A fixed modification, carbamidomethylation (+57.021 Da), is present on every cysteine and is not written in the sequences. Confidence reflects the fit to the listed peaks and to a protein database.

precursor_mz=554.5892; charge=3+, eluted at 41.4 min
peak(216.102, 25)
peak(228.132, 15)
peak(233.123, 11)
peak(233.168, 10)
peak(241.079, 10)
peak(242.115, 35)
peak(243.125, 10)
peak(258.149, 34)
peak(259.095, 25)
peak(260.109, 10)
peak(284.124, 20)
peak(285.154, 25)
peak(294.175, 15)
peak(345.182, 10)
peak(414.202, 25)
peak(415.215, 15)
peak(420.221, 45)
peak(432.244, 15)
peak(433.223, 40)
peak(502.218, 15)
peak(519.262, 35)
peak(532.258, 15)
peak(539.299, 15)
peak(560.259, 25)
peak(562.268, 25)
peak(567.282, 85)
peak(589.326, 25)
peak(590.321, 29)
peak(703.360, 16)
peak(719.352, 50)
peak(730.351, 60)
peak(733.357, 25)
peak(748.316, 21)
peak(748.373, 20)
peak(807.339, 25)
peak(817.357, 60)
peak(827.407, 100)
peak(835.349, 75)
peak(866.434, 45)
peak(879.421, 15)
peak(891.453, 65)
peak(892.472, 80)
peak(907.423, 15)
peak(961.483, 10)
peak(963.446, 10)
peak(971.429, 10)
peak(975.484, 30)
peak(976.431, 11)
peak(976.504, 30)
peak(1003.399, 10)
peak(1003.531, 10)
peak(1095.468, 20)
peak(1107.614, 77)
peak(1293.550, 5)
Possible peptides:
* RFEEEGSPYFSSAR, near certain, 99%
PTMs: none | Chemical formula: C73H104N20O25 | Monoisotopic mass: 1660.7481 Da | Mass error: -1.4 ppm
Fragment assignments:
420.221	y4
567.282	y5
730.351	y6
827.407	y7
414.202	y7^2
433.223	b3
562.268	b4
748.316	b6
835.349	b7
1095.468	b9
415.215	b3-H2O
817.357	b7-H2O

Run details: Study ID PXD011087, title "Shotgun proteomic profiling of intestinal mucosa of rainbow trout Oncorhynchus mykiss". The material is from Oncorhynchus mykiss. Recorded for this sample: material: posterior intestinal mucosa; treatment: Yersinia ruckeri biotype 1 (CSF007-82) bath exposure; time: 3 days post exposure; extract: FASP tryptic digest. Digestion of the proteins employed trypsin. Which instrument? TripleTOF 5600.